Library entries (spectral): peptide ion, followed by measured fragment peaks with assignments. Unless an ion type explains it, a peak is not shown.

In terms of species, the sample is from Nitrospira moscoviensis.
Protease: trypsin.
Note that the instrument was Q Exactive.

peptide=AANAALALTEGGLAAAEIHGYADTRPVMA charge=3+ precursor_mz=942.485
m_z = 197.129, relInt = 92, label = int PV
m_z = 215.139, relInt = 125, label = int LT
m_z = 228.134, relInt = 103, label = int GGL
m_z = 240.098, relInt = 64, label = b3-NH3
m_z = 256.167, relInt = 103, label = int AAL
m_z = 257.125, relInt = 553, label = b3
m_z = 299.171, relInt = 79, label = int GGLA
m_z = 300.167, relInt = 114, label = a4
m_z = 311.136, relInt = 345, label = b4-NH3
m_z = 327.205, relInt = 136, label = int AALA
m_z = 328.161, relInt = 327, label = b4
m_z = 343.163, relInt = 74, label = int AAAE
m_z = 370.209, relInt = 100, label = int NAAL
m_z = 382.173, relInt = 254, label = b5-NH3
m_z = 399.202, relInt = 242, label = b5
m_z = 495.258, relInt = 223, label = b6-NH3
m_z = 512.288, relInt = 147, label = b6
m_z = 566.296, relInt = 207, label = b7-NH3
m_z = 573.312, relInt = 68, label = y5
m_z = 583.318, relInt = 129, label = b7
m_z = 674.367, relInt = 999, label = y6
m_z = 789.395, relInt = 109, label = y7
m_z = 860.433, relInt = 109, label = y8
m_z = 893.440, relInt = 65, label = y17++
m_z = 950.467, relInt = 71, label = y19++
m_z = 1023.492, relInt = 80, label = y9
m_z = 1065.524, relInt = 101, label = y21++
m_z = 1080.514, relInt = 536, label = y10
m_z = 1122.062, relInt = 87, label = y22++
m_z = 1217.573, relInt = 561, label = y11
m_z = 1330.657, relInt = 225, label = y12
m_z = 1459.708, relInt = 209, label = y13
m_z = 1530.742, relInt = 273, label = y14
m_z = 1601.787, relInt = 202, label = y15
m_z = 1672.834, relInt = 238, label = y16
ID confidence: 99%